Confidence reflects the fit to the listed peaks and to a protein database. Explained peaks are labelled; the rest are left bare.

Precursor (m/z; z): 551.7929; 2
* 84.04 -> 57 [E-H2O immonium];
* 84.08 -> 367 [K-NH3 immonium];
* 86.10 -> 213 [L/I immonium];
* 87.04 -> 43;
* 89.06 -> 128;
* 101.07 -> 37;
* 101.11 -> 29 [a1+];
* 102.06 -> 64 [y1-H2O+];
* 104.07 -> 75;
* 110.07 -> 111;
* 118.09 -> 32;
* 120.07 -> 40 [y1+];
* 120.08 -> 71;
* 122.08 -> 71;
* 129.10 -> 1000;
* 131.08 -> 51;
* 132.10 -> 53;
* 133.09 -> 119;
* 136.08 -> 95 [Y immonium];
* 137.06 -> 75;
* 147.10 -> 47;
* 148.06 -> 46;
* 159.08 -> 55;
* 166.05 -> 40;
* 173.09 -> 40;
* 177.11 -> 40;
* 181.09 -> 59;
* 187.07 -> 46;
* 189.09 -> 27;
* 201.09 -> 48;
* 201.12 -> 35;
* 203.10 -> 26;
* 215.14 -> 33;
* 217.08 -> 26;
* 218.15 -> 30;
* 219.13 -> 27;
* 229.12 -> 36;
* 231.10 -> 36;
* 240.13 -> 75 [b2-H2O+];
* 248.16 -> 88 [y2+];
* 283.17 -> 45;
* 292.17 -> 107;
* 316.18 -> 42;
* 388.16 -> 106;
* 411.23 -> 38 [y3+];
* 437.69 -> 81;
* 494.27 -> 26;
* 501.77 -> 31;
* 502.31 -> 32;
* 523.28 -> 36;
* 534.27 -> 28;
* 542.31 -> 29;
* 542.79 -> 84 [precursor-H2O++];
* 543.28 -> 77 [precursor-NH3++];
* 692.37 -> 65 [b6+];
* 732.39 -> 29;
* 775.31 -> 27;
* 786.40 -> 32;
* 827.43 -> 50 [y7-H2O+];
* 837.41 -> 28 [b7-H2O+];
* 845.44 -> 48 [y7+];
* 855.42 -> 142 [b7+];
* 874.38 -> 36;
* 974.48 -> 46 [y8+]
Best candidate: KEGYTIYKT, probability 0.99
PTMs: none | Chemical formula: C51H79N11O16 | Calculated mass: 1101.5706 Da | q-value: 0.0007 | Protein's organism: Homo sapiens | Observed mass: 1101.571 Da

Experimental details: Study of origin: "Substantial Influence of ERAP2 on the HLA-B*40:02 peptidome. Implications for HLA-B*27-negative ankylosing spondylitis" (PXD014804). Taxonomy: Homo sapiens. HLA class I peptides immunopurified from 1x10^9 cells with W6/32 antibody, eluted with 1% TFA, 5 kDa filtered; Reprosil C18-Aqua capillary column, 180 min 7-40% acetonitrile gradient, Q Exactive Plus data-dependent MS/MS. Experimental condition: strain: HMy2.C1R transfected with HLA-B*40:02; material: B lymphoblastoid cells; extract: HLA class I-bound peptides (W6/32 immunoaffinity, acid elution). No enzymatic digestion preceded the measurement of these peptides. Precursor fragmentation: HCD.